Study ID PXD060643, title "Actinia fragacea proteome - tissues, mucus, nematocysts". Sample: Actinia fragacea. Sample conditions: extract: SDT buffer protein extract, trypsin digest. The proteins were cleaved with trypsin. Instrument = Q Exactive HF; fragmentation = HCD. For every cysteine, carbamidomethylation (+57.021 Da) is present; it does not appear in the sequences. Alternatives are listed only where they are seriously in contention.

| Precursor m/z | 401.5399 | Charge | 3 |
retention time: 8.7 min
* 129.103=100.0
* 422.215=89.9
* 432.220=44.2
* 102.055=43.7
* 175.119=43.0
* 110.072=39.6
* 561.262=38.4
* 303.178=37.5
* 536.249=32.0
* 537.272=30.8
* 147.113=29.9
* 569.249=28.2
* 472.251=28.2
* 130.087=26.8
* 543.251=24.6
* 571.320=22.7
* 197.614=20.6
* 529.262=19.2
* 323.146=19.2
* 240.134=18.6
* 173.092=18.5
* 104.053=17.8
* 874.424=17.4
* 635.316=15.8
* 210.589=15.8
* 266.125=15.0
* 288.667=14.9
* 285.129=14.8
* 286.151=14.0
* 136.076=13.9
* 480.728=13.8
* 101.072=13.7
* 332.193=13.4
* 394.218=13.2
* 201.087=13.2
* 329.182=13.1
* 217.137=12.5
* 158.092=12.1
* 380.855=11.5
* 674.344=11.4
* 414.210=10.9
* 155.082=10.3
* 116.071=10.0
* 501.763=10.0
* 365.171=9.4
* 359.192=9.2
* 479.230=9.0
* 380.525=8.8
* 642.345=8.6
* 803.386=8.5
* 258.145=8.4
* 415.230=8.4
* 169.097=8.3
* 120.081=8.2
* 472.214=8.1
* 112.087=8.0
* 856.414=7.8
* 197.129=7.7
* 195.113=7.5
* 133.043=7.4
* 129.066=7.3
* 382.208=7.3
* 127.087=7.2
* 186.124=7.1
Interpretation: AEKAELEEQR (confident)
PTMs: none; Elemental formula: C49H83N15O20; Intensity explained: 35%; Bonds covered: 8 of 9; From protein: Guanylate-binding protein 2-like (LOC116308679, A0A6P8JF70); Position in protein: 521-530
Marked peaks: y1 at 175.119 | y2 at 303.178 | y3 at 432.220 | y4 at 561.262 | y5 at 674.344 | y6 at 803.386 | y7 at 874.424 | y8++ at 501.763 | b2 at 201.087 | b3 at 329.182 | b5 at 529.262 | b6 at 642.345 | y1-NH3 at 158.092 | y2-NH3 at 286.151 | y3-H2O at 414.210 | y4-H2O at 543.251 | y7-H2O at 856.414 | b4-H2O at 382.208 | a2 at 173.092 | imm. Q at 101.072 | imm. E at 102.055 | imm. R-NH3 at 112.087